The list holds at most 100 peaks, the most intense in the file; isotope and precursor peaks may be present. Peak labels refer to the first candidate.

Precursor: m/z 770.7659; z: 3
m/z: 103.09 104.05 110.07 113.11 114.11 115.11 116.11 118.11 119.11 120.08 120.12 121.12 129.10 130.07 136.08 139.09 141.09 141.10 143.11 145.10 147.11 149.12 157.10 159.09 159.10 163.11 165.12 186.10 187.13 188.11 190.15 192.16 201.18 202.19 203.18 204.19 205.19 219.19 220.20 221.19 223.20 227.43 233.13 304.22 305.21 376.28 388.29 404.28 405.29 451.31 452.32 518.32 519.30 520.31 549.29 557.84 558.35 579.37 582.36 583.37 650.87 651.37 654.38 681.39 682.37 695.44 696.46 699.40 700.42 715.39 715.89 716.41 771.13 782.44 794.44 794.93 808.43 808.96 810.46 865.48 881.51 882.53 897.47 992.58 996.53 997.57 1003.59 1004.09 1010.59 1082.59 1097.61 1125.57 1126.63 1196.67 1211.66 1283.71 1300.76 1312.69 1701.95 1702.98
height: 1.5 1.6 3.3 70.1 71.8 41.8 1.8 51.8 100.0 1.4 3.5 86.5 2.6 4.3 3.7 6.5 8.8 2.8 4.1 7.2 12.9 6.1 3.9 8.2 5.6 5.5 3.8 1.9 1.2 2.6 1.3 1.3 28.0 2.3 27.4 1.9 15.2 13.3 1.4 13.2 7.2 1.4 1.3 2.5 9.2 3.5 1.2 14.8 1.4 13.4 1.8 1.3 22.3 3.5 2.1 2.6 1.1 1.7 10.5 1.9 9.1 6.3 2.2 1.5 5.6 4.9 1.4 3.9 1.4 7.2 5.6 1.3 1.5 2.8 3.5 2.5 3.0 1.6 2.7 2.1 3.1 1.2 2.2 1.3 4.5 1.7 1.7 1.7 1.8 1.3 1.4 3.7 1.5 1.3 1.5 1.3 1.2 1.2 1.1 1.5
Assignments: 451.31 = y1 +K[+304.2054] | 582.36 = y2 +M | 695.44 = y3 +L | 881.51 = y4 +W | 1125.57 = y6 +DE | 404.28 = b1 +[+304.2054]-V | 519.30 = b2 +D | 682.37 = b3 +Y | 557.84 = b4^2 +K[+304.2054] | 650.87 = b6^2 +AD | 715.39 = b7^2 +E | 808.43 = b8^2 +W | 1283.71 = b6-NH3 | 376.28 = a1 | 654.38 = a3 | 104.05 = immonium M | 136.08 = immonium Y | 159.09 = immonium W | 305.21 = intact tag | 113.11 = reporter ion | 114.11 = reporter ion | 115.11 = reporter ion | 116.11 = reporter ion | 118.11 = reporter ion | 119.11 = reporter ion | 120.12 = reporter ion | 121.12 = reporter ion | 520.31 = b2 isotope | 651.37 = b6^2 isotope | 715.89 = b7^2 isotope
Rank 1: [+304.2054]-VDYK[+304.2054]ADEWLMK[+304.2054] (prob. 0.99)
Mods: an iTRAQ 8-plex tag on the N-terminus, an iTRAQ 8-plex tag on K4 and an iTRAQ 8-plex tag on K11 | Monoisotopic mass: 2309.2858 Da | Precursor mass error: -4.3 ppm | Observed mass: 2309.276 Da

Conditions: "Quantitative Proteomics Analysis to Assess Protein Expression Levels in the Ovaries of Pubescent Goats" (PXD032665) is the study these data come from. The biological material was derived from Capra hircus. The sample: strain: Anhui white goat; material: ovary; itraq mix: prepubertal and pubertal ovaries. Peptides were produced with trypsin as the protease. The mass spectrometer used for acquisition was Q Exactive HF.